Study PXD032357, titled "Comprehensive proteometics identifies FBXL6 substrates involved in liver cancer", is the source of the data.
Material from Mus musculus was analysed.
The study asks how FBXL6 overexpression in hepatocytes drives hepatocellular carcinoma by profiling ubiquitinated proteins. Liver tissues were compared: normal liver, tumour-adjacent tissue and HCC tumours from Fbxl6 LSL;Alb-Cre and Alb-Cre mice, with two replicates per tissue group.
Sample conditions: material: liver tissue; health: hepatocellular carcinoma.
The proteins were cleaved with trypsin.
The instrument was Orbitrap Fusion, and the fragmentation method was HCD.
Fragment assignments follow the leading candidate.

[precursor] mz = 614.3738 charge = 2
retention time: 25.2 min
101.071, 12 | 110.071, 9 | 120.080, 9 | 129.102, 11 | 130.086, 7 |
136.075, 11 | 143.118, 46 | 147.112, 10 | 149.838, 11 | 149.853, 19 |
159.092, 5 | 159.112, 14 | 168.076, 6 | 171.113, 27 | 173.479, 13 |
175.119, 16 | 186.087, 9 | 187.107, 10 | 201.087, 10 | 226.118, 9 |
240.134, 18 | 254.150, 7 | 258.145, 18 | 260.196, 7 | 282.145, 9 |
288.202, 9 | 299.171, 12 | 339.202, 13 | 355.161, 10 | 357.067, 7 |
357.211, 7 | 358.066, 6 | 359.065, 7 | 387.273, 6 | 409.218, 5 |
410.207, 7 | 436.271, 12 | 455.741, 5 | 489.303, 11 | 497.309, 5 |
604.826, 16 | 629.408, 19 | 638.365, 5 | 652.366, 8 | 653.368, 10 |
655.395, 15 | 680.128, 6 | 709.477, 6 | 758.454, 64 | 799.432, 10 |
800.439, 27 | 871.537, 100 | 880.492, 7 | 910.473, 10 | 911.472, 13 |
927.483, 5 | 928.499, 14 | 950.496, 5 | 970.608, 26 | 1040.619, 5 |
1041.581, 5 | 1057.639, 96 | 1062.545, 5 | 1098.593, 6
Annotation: 175.119 y1 +R, 288.202 y2 +L, 387.273 y3 +V, 629.408 y4 +K(+114.04), 758.454 y5 +E, 871.537 y6 +I, 436.271 y6^2, 970.608 y7 +V, 1057.639 y8 +S, 171.113 b2 +AV, 258.145 b3 +S, 357.211 b4 +V, 1040.619 y8-NH3, 240.134 b3-H2O, 339.202 b4-H2O, 143.118 a2, 159.112 internal VS-CO, 187.107 internal VS
Proposed peptide: AVSVIEK(+114.04)VLR [99%]
Mods: a diglycine remnant of ubiquitin on K7 | Calculated mass: 1226.7347 Da | Explained intensity: 55% | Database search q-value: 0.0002 | Measured neutral mass: 1226.733 Da | Order not fixed by the main ion series: A1-V2